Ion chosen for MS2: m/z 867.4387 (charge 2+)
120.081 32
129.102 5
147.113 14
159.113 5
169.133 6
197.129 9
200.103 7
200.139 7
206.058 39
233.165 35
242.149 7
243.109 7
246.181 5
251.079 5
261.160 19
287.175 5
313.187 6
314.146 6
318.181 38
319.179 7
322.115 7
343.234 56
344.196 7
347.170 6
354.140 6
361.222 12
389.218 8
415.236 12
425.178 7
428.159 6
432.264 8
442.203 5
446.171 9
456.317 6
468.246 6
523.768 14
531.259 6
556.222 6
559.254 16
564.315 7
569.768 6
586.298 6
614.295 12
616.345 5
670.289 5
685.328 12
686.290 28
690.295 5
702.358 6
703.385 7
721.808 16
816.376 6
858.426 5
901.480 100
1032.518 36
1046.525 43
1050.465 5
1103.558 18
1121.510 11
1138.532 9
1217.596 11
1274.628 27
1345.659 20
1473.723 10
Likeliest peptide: FLGAAGNAMPTSC(cam)IPVK
Probability correct: 0.99
Modified residues: carbamidomethylation on C13; Chemical formula: C76H124N20O22S2; Theoretical neutral mass: 1732.8640 Da; Precursor error: -0.7 ppm; Intensity explained: 66%; Bond coverage: 14 of 16; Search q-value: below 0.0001; Neutral mass: 1732.863 Da; Order not fixed by the main ion series: F1-L2, P10-T11
Labelled peaks:
y1: 147.11
y2: 246.18
y3: 343.23
y4: 456.32
y5: 616.35
y6: 703.39
y8: 901.48
y9: 1032.52
y10: 1103.56
y11: 1217.60
y12: 1274.63
y13: 1345.66
y15: 1473.72
b2: 261.16
b3: 318.18
b4: 389.22
b8: 702.36
y1-H2O: 129.10
b7-NH3: 614.30
b8-NH3: 685.33
b9-NH3: 816.38
a2: 233.17
a4: 361.22
precursor-H2O++: 858.43
int PV-CO: 169.13
int PV: 197.13
int GAA: 200.10
int LGA: 242.15
int AGN: 243.11
int LGAA: 313.19
int AAGN: 314.15
int PTSC(cam): 446.17
int PTSC(cam)I: 559.25
Imm-F: 120.08

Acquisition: Organism of origin: Nematostella vectensis. Proteins were subjected to digestion with trypsin. Fragment spectra were generated by HCD and measured on Q Exactive.